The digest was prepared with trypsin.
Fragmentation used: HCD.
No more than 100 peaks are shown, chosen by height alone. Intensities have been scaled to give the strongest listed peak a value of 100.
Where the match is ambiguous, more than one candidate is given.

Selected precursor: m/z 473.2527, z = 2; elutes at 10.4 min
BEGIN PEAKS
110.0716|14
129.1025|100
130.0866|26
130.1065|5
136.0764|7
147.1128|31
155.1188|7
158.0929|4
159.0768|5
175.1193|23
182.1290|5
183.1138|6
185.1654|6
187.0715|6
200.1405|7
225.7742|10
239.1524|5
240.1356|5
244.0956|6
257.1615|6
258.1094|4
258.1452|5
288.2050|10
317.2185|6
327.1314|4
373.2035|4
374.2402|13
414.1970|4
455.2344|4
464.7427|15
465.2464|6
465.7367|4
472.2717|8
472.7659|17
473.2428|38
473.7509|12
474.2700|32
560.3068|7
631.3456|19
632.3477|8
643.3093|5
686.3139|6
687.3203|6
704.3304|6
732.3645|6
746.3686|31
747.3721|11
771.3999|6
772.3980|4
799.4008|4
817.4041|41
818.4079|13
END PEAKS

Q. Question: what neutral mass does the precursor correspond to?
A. 944.491 Da, i.e. (m/z − 1.00728) × 2.

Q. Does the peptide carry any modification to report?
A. No, none.

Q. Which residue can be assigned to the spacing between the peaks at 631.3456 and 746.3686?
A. Taking the difference yields 115.0230, in agreement with aspartate (D), residue mass 115.0269.

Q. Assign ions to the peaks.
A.
m/z 129.1025: y(1)-H2O
m/z 817.4041: y(9)
m/z 147.1128: y(1)
m/z 746.3686: y(8)
m/z 130.0866: y(1)-NH3
m/z 631.3456: y(7)
m/z 464.7427: precursor-NH3^2+
m/z 818.4079: y(9) 13C
m/z 374.2402: y(4)
m/z 747.3721: y(8) 13C
m/z 632.3477: y(7) 13C
m/z 560.3068: y(6)
m/z 200.1405: b(2)
m/z 686.3139: b(8)
m/z 771.3999: a(9)
m/z 183.1138: b(2)-NH3
m/z 187.0715: internal-AD
m/z 465.2464: precursor-NH3^2+ 13C
m/z 317.2185: y(3)
m/z 244.0956: internal-DAG
m/z 130.1065: y(1)-H2O 13C
m/z 182.1290: b(2)-H2O
m/z 159.0768: internal-AD-CO
m/z 799.4008: b(9)
m/z 772.3980: a(9) 13C
m/z 258.1094: internal-ADA

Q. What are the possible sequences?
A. KADAGEGGLK (prob. 99%)

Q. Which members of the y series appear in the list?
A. y1, y3, y4, y6, y7, y8 and y9.

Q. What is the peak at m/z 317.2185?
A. m/z 317.2185 is assigned as y(3), that is, the last 3 residues (GLK), charge 1+.

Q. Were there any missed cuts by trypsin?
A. 1, on the C-terminal side of K1.

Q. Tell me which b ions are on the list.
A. b2, b8 and b9.